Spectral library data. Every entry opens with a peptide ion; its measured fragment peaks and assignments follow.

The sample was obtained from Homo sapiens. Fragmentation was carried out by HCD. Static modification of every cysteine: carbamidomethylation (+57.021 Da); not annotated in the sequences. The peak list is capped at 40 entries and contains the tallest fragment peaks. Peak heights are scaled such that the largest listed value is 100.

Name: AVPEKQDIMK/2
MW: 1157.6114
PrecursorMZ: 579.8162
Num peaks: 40
129.1026 11 y1-H2O
130.0863 4 y1-NH3
136.0756 6
143.1182 24 a2
147.1129 9 y1
167.0557 4
171.1127 6 b2
185.1651 9
199.1078 6 int PE-CO
213.1598 5
227.1030 9 int PE
239.0948 2
249.1600 10
278.1530 6 y2
285.0102 5
299.0627 5
301.0603 4
341.2184 15
355.0715 11
355.2000 2 int PEK
357.0688 21
391.2393 4 y3
470.3073 2
485.7573 4 y8-H2O++
494.7612 100 y8++
556.3101 15
583.3331 2
598.2865 9 int PEKQD
634.3246 5 y5
697.3844 4
711.3731 5
756.3853 2
762.4203 15 y6
842.4086 9
867.4216 2
884.4498 2
891.4589 8 y7
893.4689 2
945.4385 11
988.5140 36 y8
Certainty: confident, 99%

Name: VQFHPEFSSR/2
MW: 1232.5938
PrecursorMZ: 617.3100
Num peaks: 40
110.0722 16 Imm-H
117.1033 5
134.0451 3
159.0772 3
164.1193 4
173.1296 7
175.1200 7 y1
187.0727 2
194.0822 3
211.1091 9 b2-NH3
228.1357 18 b2
233.1144 3
257.1407 13 int FH-CO
268.1093 6
284.0112 2
285.1363 17 int FH
315.0413 2
320.1731 5
374.1735 3 int PEF
375.2047 5 b3
413.1960 2 int QFH
430.2076 2 y7++
441.1909 4
445.2798 4
467.2420 3
472.2902 2
484.2693 7 a4
496.2542 16 y4
512.2679 5 b4
560.3060 4
588.2911 2
625.2987 5 y5
687.3571 4
691.3439 4
704.3388 4 y6-H2O
705.3284 4 y6-NH3
722.3507 100 y6
859.4109 13 y7
1006.4795 19 y8
1031.4983 3
Certainty: confident, 99%